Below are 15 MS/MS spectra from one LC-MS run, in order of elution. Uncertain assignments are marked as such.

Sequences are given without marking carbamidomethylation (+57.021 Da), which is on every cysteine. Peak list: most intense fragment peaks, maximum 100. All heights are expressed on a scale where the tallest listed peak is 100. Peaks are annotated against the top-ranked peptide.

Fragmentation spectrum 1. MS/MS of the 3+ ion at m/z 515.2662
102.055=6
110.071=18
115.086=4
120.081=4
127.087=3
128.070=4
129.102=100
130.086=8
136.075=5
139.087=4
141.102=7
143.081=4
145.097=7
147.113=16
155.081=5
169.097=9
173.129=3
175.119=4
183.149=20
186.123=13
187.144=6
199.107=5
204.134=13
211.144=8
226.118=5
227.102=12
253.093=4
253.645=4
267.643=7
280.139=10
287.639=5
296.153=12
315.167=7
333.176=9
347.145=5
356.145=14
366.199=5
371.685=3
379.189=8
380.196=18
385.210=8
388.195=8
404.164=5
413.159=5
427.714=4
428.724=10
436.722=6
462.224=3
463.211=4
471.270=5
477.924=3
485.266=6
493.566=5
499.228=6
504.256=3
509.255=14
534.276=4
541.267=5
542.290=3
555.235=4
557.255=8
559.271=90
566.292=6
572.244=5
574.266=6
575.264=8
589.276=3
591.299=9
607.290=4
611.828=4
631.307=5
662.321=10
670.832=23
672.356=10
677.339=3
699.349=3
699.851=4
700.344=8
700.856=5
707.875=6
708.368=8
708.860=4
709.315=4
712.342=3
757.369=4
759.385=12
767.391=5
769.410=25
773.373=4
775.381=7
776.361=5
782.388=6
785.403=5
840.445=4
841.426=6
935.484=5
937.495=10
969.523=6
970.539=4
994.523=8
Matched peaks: 147.11 = y1; 204.13 = y2; 759.39 = y7; 380.20 = y7²⁺; 428.72 = y8²⁺; 969.52 = y9; 485.27 = y9²⁺; 575.26 = b4; 785.40 = b6; 670.83 = b11²⁺; 699.35 = b12²⁺; 129.10 = y1-H2O; 130.09 = y1-NH3; 186.12 = y2-H2O; 371.69 = y7-NH3²⁺; 699.85 = y12-NH3²⁺; 557.26 = b4-H2O; 767.39 = b6-H2O; 662.32 = b11-NH3²⁺; 509.26 = precursor-H2O³⁺; 102.06 = Imm-E
Possible identities:
  KEMWLPVLNDNGK | toss-up

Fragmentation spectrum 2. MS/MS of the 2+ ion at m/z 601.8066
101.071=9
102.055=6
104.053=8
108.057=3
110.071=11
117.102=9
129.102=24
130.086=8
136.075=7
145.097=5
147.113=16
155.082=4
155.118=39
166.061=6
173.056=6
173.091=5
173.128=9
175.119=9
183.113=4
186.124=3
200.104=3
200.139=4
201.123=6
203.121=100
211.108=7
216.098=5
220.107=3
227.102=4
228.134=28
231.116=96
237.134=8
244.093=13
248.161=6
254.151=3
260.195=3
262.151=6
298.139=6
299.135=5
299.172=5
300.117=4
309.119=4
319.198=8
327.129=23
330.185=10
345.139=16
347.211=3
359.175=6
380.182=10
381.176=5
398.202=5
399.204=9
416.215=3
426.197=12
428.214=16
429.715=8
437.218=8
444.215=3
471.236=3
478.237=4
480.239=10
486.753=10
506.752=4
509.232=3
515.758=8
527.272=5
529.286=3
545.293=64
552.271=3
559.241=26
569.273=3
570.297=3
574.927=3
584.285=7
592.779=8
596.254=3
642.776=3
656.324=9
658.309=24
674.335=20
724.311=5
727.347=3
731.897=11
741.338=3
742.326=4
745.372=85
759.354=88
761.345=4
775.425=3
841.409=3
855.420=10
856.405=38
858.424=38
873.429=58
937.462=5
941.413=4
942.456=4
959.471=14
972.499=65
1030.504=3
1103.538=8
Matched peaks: 147.11 = y1; 248.16 = y2; 319.20 = y3; 545.29 = y5; 674.34 = y6; 745.37 = y7; 873.43 = y8; 437.22 = y8²⁺; 972.50 = y9; 486.75 = y9²⁺; 1103.54 = y10; 552.27 = y10²⁺; 231.12 = b2; 330.19 = b3; 129.10 = y1-H2O; 130.09 = y1-NH3; 656.32 = y6-H2O; 855.42 = y8-H2O; 856.41 = y8-NH3; 428.21 = y8-H2O²⁺; 478.24 = y9-NH3²⁺; 203.12 = a2; 145.10 = internal AT-CO; 155.08 = internal AT-H2O; 173.09 = internal AT; 200.10 = internal QA; 200.14 = internal VQ-CO; 227.10 = internal EP; 228.13 = internal VQ; 298.14 = internal AEP; 299.17 = internal VQA; 359.18 = internal MVQ; 426.20 = internal QAEP; 101.07 = Imm-Q; 102.06 = Imm-E; 104.05 = Imm-M
Possible identities:
  VMVQAEPEATK | near certain
Precursor error: -2.2 ppm
Matched intensity: 58%

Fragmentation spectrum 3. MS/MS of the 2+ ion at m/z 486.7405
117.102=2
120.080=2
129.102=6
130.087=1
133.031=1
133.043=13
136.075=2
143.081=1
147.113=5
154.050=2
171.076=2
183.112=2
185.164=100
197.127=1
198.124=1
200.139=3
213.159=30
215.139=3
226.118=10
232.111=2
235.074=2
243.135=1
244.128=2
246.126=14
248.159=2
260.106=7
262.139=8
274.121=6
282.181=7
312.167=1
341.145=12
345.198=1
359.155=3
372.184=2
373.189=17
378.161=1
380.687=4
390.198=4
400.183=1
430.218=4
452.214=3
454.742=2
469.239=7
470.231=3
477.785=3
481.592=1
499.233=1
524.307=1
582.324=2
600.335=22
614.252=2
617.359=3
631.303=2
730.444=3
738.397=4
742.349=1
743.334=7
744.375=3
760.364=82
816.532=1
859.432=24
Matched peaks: 147.11 = y1; 248.16 = y2; 524.31 = y4; 738.40 = y6; 235.07 = b2; 129.10 = y1-H2O; 130.09 = y1-NH3; 171.08 = b2-CH4SO; 454.74 = precursor-CH4SO²⁺; 136.08 = Imm-Y
Possible identities:
  SM(ox)DVYITK | very likely
Precursor error: +3.1 ppm
Matched intensity: 6%
Likely co-fragmented peptide: IVCIPQDK (2+, m/z 486.76): 213.16 = b2; 262.14 = y2; 373.19 = b3; 390.20 = y3; 600.34 = y5; 760.36 = y6; 859.43 = y7

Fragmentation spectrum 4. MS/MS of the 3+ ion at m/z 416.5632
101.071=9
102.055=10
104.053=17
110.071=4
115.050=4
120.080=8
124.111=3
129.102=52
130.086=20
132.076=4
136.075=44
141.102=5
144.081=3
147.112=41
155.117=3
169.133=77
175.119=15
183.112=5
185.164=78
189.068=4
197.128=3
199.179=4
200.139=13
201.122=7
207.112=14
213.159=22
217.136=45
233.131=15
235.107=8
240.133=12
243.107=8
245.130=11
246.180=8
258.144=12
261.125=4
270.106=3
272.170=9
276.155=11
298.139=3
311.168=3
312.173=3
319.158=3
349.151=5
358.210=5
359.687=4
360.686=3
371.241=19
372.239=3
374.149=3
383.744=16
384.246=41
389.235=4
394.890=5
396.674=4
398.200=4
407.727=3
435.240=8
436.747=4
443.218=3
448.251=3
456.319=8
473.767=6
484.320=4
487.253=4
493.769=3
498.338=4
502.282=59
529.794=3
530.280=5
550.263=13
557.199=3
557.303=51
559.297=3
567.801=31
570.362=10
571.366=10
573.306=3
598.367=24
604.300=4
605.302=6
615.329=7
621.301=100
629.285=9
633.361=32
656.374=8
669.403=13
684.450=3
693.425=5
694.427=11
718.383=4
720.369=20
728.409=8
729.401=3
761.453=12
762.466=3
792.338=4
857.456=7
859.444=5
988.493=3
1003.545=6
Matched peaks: 147.11 = y1; 276.16 = y2; 389.24 = y3; 633.36 = y5; 761.45 = y6; 473.77 = y8²⁺; 1003.55 = y9; 502.28 = y9²⁺; 567.80 = y10²⁺; 245.13 = b2; 615.33 = b6; 859.44 = b8; 129.10 = y1-H2O; 130.09 = y1-NH3; 258.14 = y2-H2O; 436.75 = y7-NH3²⁺; 493.77 = y9-NH3²⁺; 559.30 = y10-NH3²⁺; 217.14 = a2; 243.11 = internal GGQ; 358.21 = internal PFI; 374.15 = internal MGGQ; 487.25 = internal PFIE; 101.07 = Imm-Q; 102.06 = Imm-E; 104.05 = Imm-M; 120.08 = Imm-F
Possible identities:
  LMGGQKPFIEK | near certain
Precursor error: -5.3 ppm
Matched intensity: 33%
Likely co-fragmented peptide: LVADM(ox)IR (2+, m/z 417.23): 175.12 = y1; 213.16 = b2; 435.24 = y3; 550.26 = y4; 621.30 = y5; 720.37 = y6

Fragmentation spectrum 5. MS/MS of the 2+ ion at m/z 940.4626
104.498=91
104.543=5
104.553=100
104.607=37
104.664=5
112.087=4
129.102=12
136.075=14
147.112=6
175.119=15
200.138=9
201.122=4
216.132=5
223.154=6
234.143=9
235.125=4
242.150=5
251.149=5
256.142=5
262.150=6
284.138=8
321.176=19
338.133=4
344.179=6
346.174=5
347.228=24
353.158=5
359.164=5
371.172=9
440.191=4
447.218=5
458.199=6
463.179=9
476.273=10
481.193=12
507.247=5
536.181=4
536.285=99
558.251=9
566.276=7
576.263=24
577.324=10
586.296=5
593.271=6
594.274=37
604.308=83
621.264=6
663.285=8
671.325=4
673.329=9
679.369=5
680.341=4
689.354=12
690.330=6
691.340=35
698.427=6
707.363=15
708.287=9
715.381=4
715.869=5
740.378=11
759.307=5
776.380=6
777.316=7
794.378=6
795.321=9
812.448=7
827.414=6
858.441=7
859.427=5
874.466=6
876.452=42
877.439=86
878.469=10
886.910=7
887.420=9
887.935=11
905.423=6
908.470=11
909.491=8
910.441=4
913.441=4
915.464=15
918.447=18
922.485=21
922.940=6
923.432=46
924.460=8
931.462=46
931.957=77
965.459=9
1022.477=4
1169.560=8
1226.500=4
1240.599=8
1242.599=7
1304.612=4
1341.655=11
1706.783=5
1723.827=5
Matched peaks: 175.12 = y1; 262.15 = y2; 858.44 = y8; 915.46 = y9; 536.29 = y10²⁺; 965.46 = b9; 1022.48 = b10; 1304.61 = b13; 359.16 = y3-NH3; 673.33 = y6-NH3; 1169.56 = y11-NH3; 1240.60 = y12-NH3; 1341.66 = y13-NH3; 671.33 = y13-NH3²⁺; 931.46 = precursor-H2O²⁺; 931.96 = precursor-NH3²⁺; 338.13 = internal SYS; 112.09 = Imm-R-NH3; 136.08 = Imm-Y
Possible identities:
  ASYSLTADRGPANVTNSR | very likely
Precursor error: -4.1 ppm
Matched intensity: 24%

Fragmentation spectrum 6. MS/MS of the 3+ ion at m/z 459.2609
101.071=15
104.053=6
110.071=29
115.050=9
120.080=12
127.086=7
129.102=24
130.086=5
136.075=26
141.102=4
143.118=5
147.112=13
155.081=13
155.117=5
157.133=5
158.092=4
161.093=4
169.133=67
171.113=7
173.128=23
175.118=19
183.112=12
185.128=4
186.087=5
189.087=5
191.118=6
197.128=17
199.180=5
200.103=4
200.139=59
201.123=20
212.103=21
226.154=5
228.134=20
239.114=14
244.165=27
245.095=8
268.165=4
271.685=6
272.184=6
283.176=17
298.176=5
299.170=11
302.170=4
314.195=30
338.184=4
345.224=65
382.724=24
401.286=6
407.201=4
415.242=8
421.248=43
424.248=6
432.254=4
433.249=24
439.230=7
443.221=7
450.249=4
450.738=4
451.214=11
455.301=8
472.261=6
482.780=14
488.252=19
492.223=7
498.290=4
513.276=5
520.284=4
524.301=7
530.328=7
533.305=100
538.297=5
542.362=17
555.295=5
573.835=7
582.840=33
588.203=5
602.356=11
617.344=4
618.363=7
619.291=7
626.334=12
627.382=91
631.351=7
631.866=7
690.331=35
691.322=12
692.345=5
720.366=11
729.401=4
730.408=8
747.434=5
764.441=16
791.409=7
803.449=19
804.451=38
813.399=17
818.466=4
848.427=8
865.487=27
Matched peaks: 175.12 = y1; 401.29 = y3; 530.33 = y4; 627.38 = y5; 314.20 = y5²⁺; 764.44 = y6; 382.72 = y6²⁺; 865.49 = y7; 433.25 = y7²⁺; 482.78 = y8²⁺; 533.31 = y9²⁺; 582.84 = y10²⁺; 421.25 = y11³⁺; 115.05 = b2; 212.10 = b3; 488.25 = b10²⁺; 158.09 = y1-NH3; 524.30 = y9-H2O²⁺; 573.84 = y10-H2O²⁺; 298.18 = internal PVT; 302.17 = internal TVT; 338.18 = internal VTH; 439.23 = internal TVTH; 498.29 = internal PVTVT; 110.07 = Imm-H
Possible identities:
  GGPVTVTHPEIIR | near certain
Precursor error: -0.8 ppm
Matched intensity: 38%

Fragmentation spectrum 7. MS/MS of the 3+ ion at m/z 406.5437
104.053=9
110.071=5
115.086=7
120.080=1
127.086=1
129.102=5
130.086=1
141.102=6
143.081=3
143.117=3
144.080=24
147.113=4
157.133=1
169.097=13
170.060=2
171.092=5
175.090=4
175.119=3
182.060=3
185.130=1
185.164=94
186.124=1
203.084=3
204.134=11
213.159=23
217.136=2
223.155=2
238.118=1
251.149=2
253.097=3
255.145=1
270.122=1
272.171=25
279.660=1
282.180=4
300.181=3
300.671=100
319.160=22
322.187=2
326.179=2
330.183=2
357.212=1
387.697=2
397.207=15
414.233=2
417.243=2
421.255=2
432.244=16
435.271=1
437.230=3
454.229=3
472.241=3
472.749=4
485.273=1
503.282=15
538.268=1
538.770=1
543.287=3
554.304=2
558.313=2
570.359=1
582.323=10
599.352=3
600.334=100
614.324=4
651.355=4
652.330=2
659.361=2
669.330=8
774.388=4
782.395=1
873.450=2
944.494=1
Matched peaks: 175.12 = y1; 322.19 = y2; 421.26 = y3; 558.31 = y4; 279.66 = y4²⁺; 659.36 = y5; 330.18 = y5²⁺; 774.39 = y6; 387.70 = y6²⁺; 873.45 = y7; 437.23 = y7²⁺; 944.49 = y8; 472.75 = y8²⁺; 538.27 = y9²⁺; 143.08 = b2; 115.09 = a2; 104.05 = Imm-M; 110.07 = Imm-H; 120.08 = Imm-F; 538.77 = y9²⁺ isotope
Possible identities:
  AAMAVDTHVFR | very likely
Precursor error: +5.7 ppm
Matched intensity: 9%

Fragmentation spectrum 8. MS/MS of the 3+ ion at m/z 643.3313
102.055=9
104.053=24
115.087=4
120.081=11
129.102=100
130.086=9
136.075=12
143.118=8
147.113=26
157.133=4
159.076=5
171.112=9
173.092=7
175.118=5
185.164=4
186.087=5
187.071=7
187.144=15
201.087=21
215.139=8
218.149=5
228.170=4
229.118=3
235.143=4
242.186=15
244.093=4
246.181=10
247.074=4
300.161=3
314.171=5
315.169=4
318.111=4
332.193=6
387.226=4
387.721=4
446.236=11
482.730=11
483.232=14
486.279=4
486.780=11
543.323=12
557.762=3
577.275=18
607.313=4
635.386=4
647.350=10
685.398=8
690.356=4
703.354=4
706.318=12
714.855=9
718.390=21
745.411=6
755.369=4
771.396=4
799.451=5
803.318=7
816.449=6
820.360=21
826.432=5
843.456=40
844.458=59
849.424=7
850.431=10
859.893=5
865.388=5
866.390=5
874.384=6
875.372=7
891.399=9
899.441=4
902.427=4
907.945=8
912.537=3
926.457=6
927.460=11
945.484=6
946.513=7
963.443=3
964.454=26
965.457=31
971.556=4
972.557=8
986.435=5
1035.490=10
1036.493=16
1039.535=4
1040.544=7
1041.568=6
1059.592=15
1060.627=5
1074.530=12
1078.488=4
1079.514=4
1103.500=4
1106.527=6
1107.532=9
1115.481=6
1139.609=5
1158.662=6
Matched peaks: 175.12 = y1; 685.40 = y6; 1041.57 = y9; 607.31 = y11²⁺; 714.86 = y13²⁺; 771.40 = y14²⁺; 850.43 = y16²⁺; 907.95 = y17²⁺; 229.12 = b2; 899.44 = y17-NH3²⁺; 102.06 = Imm-E
Possible identities:
  LDGTLSQDGELNPDKVAR | very likely
Precursor error: +3.8 ppm
Matched intensity: 7%
Likely co-fragmented peptide: KVITDELIEVK (2+, m/z 643.88): 147.11 = y1; 228.17 = b2; 246.18 = y2; 799.45 = b7; 912.54 = b8; 946.51 = y8; 1059.59 = y9; 1158.66 = y10

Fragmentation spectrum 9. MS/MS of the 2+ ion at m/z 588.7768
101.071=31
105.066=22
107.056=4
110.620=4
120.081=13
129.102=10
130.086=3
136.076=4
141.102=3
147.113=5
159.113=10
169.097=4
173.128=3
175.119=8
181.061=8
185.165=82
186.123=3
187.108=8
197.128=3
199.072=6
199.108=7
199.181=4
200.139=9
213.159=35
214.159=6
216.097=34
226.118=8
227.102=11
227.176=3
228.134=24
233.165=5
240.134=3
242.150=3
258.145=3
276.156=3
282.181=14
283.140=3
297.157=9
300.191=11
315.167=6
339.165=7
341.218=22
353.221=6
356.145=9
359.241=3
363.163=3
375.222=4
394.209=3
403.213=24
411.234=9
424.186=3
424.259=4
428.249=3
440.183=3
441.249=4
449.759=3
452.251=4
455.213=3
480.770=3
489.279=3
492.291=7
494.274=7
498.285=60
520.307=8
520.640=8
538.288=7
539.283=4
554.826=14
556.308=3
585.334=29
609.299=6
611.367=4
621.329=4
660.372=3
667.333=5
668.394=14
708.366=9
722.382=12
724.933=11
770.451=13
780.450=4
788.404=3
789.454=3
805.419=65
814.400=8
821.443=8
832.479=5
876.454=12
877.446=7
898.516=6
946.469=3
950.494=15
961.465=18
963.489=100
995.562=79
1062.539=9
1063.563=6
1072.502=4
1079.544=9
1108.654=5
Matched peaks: 147.11 = y1; 276.16 = y2; 375.22 = y3; 538.29 = y4; 667.33 = y5; 814.40 = y6; 961.47 = y7; 216.10 = b2; 363.16 = b3; 129.10 = y1-H2O; 130.09 = y1-NH3; 258.15 = y2-H2O; 1072.50 = y8-NH3; 199.07 = b2-NH3; 101.07 = Imm-Q; 120.08 = Imm-F; 136.08 = Imm-Y
Possible identities:
  SQFFEYVEK | very likely
Precursor error: -9.2 ppm
Matched intensity: 14%
Likely co-fragmented peptide: VSQLNLLPQGKPEALR (3+, m/z 588.34): 175.12 = y1; 187.11 = b2; 315.17 = b3; 359.24 = y3; 428.25 = b4; 585.33 = y5; 770.45 = y7; 898.52 = y8; 995.56 = y9; 1108.65 = y10

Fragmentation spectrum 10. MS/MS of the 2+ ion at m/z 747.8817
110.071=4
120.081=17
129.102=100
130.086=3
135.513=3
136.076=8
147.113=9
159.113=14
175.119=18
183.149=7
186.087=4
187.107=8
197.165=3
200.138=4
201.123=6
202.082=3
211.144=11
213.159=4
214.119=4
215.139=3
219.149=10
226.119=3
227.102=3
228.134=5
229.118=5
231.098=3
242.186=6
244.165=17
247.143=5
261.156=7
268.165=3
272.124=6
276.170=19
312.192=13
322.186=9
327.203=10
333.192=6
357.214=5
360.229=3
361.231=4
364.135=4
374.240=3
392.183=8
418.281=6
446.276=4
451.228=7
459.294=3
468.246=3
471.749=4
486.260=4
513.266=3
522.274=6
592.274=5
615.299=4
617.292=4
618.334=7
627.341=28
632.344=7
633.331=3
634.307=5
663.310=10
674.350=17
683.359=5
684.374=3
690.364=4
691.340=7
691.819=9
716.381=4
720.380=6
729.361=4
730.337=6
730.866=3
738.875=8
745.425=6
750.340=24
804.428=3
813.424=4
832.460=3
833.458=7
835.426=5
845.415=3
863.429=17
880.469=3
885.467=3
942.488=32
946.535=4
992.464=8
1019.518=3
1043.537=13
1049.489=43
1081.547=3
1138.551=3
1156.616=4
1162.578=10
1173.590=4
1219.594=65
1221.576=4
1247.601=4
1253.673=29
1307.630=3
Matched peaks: 175.12 = y1; 322.19 = y2; 451.23 = y3; 663.31 = y5; 750.34 = y6; 863.43 = y7; 992.46 = y8; 1049.49 = y9; 1162.58 = y10; 1219.59 = y11; 674.35 = y12²⁺; 276.17 = b2; 333.19 = b3; 446.28 = b4; 632.34 = b6; 745.43 = b7; 832.46 = b8; 1173.59 = b11; 845.42 = y7-H2O; 418.28 = a4; 738.88 = precursor-H2O²⁺; 228.13 = internal GLG; 120.08 = Imm-F
Possible identities:
  FKGLGEISPDEFR | near certain
Precursor error: -1.7 ppm
Matched intensity: 36%

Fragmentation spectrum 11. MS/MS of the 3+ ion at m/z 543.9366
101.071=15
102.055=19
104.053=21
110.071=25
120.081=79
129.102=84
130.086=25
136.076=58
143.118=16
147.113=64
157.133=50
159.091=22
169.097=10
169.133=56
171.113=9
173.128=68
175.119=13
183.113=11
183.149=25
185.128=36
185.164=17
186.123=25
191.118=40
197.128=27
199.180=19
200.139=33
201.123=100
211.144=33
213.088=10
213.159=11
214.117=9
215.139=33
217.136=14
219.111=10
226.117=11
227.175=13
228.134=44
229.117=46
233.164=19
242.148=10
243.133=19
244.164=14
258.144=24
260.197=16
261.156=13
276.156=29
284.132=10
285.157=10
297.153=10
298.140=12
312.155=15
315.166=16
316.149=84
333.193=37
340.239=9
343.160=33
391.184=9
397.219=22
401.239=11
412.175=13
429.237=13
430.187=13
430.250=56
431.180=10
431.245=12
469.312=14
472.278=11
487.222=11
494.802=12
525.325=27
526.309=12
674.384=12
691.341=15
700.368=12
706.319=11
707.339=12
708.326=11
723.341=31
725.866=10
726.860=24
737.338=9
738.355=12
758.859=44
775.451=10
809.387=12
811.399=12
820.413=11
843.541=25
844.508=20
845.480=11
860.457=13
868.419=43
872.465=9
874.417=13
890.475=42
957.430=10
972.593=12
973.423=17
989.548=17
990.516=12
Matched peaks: 147.11 = y1; 276.16 = y2; 391.18 = y3; 708.33 = y6; 973.42 = y8; 487.22 = y8²⁺; 723.34 = y12²⁺; 758.86 = y13²⁺; 185.13 = b2; 129.10 = y1-H2O; 130.09 = y1-NH3; 258.14 = y2-H2O; 691.34 = y12-CH4SO²⁺; 726.86 = y13-CH4SO²⁺; 157.13 = a2; 101.07 = Imm-Q; 102.06 = Imm-E; 104.05 = Imm-M; 110.07 = Imm-H
Possible identities:
  IAMDLLHQGM(ox)IDEK | near certain
Precursor error: -1.4 ppm
Matched intensity: 24%

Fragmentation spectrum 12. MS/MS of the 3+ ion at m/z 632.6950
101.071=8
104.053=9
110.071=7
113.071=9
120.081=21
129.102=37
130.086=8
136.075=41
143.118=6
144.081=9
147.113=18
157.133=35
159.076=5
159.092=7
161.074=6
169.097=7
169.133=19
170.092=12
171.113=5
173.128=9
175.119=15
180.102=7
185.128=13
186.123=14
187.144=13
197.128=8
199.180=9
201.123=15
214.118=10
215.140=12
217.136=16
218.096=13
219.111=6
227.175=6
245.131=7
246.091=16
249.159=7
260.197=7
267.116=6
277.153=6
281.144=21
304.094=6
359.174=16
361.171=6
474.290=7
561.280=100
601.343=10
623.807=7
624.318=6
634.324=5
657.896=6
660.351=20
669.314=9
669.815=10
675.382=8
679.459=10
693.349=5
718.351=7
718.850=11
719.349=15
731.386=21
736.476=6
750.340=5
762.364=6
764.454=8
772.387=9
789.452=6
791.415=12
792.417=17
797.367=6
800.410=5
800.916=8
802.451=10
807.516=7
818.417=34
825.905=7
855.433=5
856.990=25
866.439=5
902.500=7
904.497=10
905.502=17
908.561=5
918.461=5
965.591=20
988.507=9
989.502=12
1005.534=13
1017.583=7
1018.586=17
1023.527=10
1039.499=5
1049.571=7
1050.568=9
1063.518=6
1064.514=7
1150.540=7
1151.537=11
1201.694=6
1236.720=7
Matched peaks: 175.12 = y1; 561.28 = y5; 281.14 = y5²⁺; 660.35 = y6; 731.39 = y7; 818.42 = y8; 988.51 = y10; 679.46 = b6; 736.48 = b7; 807.52 = b8; 908.56 = b9; 965.59 = b10; 1236.72 = b13; 800.41 = y8-H2O; 474.29 = b10-H2O²⁺; 104.05 = Imm-M
Possible identities:
  KINPLIGATGLSAVPMASR | near certain
Precursor error: -1.6 ppm
Matched intensity: 25%
Likely co-fragmented peptide: NMLIVESLTDK (2+, m/z 631.84): 147.11 = y1; 246.09 = b2; 359.17 = b3; 791.42 = y7; 904.50 = y8; 1017.58 = y9

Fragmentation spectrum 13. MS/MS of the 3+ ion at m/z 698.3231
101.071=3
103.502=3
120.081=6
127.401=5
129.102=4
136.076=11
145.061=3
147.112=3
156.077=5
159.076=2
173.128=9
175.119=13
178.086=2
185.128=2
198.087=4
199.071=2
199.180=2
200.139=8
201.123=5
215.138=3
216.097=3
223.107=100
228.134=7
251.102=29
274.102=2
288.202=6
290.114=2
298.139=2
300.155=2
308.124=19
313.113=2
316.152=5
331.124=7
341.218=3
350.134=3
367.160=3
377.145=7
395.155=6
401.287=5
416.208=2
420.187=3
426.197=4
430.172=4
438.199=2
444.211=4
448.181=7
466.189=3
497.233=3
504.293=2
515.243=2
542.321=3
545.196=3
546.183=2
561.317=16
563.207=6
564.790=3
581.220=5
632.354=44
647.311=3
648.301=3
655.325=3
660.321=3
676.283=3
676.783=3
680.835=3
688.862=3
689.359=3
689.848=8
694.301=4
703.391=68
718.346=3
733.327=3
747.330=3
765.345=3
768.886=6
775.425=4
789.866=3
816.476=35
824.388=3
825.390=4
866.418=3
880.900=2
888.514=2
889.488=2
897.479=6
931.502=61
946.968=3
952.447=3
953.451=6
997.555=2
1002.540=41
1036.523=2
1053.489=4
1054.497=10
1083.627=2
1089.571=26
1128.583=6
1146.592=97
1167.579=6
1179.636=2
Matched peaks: 156.08 = y1; 676.78 = y10²⁺; 733.33 = y11²⁺; 789.87 = y12²⁺; 825.39 = y13²⁺; 316.15 = b3; 444.21 = b4; 515.24 = b5; 880.90 = y14-NH3²⁺; 199.07 = b2-H2O; 298.14 = b3-H2O; 426.20 = b4-H2O; 497.23 = b5-H2O; 101.07 = Imm-Q; 120.08 = Imm-F
Possible identities:
  ESVQALIDCM(ox)QEFEKLH | very likely
Precursor error: -6.2 ppm
Matched intensity: 6%
Likely co-fragmented peptide: SYGSADLAACLLR (2+, m/z 698.85): 175.12 = y1; 251.10 = b2; 288.20 = y2; 308.12 = b3; 395.16 = b4; 401.29 = y3; 561.32 = y4; 581.22 = b6; 632.35 = y5; 694.30 = b7; 703.39 = y6; 765.35 = b8; 816.48 = y7; 931.50 = y8; 1002.54 = y9; 1089.57 = y10; 1146.59 = y11

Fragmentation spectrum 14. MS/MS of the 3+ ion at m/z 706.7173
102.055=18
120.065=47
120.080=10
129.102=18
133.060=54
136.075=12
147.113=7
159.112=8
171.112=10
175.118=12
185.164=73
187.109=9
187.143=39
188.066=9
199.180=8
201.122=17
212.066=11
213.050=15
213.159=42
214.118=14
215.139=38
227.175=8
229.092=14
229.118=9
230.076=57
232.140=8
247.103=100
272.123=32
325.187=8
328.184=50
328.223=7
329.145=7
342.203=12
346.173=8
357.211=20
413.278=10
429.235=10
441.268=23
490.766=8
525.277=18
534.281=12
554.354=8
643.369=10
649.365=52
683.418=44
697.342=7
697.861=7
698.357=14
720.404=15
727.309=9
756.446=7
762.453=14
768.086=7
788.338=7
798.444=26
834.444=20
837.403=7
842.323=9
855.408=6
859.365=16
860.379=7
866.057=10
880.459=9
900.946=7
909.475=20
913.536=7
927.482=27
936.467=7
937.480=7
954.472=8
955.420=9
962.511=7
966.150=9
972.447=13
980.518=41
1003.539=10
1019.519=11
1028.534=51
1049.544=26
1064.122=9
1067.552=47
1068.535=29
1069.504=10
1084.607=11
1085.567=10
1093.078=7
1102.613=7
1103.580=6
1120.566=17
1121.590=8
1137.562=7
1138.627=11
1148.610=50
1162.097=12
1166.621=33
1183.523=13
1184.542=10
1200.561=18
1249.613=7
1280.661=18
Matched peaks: 175.12 = y1; 649.37 = y5; 325.19 = y5²⁺; 720.40 = y6; 834.44 = y7; 962.51 = y8; 1019.52 = y9; 1120.57 = y10; 1249.61 = y11; 215.14 = b2; 328.22 = b3; 643.37 = b6; 756.45 = b7; 1138.63 = b11-H2O; 187.14 = a2; 102.06 = Imm-E; 136.08 = Imm-Y
Possible identities:
  TLILSDILETGQNAPTLYR | near certain
Precursor error: -3.2 ppm
Matched intensity: 16%
Likely co-fragmented peptide: VLDLIAHM(ox)ASVNN (2+, m/z 706.87): 133.06 = y1; 213.16 = b2; 247.10 = y2; 328.18 = b3; 346.17 = y3; 441.27 = b4; 554.35 = b5; 762.45 = b7; 788.34 = y7; 859.37 = y8; 980.52 = b9; 1067.55 = b10; 1166.62 = b11; 1200.56 = y11; 1280.66 = b12

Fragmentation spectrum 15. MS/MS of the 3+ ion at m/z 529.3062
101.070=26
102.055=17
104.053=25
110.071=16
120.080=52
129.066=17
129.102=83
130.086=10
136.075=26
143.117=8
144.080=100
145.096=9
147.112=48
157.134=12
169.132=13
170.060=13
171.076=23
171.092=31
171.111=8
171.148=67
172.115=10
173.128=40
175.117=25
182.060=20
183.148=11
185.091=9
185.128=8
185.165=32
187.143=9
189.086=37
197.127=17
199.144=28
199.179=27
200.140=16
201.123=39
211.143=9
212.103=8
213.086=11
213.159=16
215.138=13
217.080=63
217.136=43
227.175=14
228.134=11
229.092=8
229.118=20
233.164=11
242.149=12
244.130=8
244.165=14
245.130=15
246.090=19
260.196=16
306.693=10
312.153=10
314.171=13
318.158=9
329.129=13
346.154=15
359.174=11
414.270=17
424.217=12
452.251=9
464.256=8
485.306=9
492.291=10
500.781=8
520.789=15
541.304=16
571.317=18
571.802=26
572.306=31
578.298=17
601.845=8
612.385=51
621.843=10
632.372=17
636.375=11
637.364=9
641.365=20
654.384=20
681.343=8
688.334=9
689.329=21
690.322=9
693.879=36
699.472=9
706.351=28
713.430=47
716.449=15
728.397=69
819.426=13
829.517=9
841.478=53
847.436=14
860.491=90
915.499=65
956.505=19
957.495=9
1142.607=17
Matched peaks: 147.11 = y1; 260.20 = y2; 464.26 = y4; 578.30 = y5; 706.35 = y6; 819.43 = y7; 242.15 = b2; 654.38 = b6; 129.10 = y1-H2O; 130.09 = y1-NH3; 689.33 = y6-NH3; 915.50 = y8-NH3; 452.25 = b4-H2O; 636.38 = b6-H2O; 637.36 = b6-NH3; 101.07 = a1; 104.05 = Imm-M
Possible identities:
  QLIDLALLQNGM(ox)LK | near certain
Precursor error: +3.7 ppm
Matched intensity: 19%
Likely co-fragmented peptide: TDLSSFFLK (2+, m/z 529.28): 217.08 = b2; 641.37 = y5; 728.40 = y6; 841.48 = y7; 956.51 = y8

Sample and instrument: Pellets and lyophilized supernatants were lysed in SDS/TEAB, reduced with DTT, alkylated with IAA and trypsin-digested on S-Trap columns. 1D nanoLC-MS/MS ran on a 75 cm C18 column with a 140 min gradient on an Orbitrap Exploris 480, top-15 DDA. Proteolysis: trypsin. Acquisition details: instrument Orbitrap Exploris 480, fragmentation HCD.